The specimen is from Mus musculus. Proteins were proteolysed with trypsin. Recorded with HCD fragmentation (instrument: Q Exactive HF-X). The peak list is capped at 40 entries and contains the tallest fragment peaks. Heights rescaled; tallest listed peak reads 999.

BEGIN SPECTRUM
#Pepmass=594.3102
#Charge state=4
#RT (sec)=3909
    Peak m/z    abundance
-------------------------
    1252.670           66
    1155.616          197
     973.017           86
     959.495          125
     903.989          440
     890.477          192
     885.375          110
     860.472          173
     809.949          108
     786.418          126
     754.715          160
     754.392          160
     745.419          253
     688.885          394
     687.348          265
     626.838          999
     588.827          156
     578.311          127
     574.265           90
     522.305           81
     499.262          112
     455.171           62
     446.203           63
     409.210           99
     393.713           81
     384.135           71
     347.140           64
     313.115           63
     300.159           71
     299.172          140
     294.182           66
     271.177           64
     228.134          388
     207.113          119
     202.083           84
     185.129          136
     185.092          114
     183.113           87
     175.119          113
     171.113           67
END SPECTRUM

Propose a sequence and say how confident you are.
LADMHSTEISLQQRLEYIAR - confident

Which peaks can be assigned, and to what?
175.12: y1, 522.31: y4, 588.83: y9^2, 688.89: y11^2, 809.95: y13^2, 860.47: y14^2, 903.99: y15^2, 185.13: b2, 885.38: b8, 384.14: int(DMH), 455.17: int(ADMH)

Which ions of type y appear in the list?
y1, y4, y9, y11, y13, y14 and y15.

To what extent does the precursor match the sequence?
Calculated m/z 594.3100 implies an error of +0.3 ppm.

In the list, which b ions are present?
b2 and b8.